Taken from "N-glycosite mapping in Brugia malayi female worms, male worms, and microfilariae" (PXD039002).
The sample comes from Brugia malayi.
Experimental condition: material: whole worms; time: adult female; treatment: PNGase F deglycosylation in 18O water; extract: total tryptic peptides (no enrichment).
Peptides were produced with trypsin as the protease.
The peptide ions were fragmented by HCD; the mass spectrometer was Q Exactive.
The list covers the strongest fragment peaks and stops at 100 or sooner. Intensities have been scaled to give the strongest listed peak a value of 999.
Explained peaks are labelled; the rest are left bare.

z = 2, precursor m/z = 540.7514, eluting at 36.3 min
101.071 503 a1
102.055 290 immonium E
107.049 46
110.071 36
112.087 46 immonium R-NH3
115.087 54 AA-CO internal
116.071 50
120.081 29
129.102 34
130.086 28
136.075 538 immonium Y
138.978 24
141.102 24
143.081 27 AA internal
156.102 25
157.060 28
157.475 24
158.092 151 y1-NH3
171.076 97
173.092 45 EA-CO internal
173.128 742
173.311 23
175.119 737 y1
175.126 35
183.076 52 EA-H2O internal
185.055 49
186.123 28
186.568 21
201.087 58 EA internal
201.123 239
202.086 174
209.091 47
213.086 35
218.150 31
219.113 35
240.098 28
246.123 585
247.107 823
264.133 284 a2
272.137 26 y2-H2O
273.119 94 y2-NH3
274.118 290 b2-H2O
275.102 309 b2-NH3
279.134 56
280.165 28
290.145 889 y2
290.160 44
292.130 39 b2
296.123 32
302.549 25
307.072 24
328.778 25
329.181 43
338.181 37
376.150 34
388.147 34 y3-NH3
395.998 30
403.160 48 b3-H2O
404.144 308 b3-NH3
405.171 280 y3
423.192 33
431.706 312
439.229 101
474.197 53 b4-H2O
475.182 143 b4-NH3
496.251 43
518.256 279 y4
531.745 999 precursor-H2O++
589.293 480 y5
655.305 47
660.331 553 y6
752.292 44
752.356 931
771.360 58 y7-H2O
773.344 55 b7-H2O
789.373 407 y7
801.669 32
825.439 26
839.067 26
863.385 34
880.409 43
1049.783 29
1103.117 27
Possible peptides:
1. QYEAALN[+0.9840]DR	0.99
Mods: deamidation on N7 | Formula: C45H69N13O18 | Precursor error: -0.1 ppm | Explained intensity: 60% | Organism: Brugia malayi | Neutral mass: 1079.488 Da | Residues whose order the peaks leave open: Q1-Y2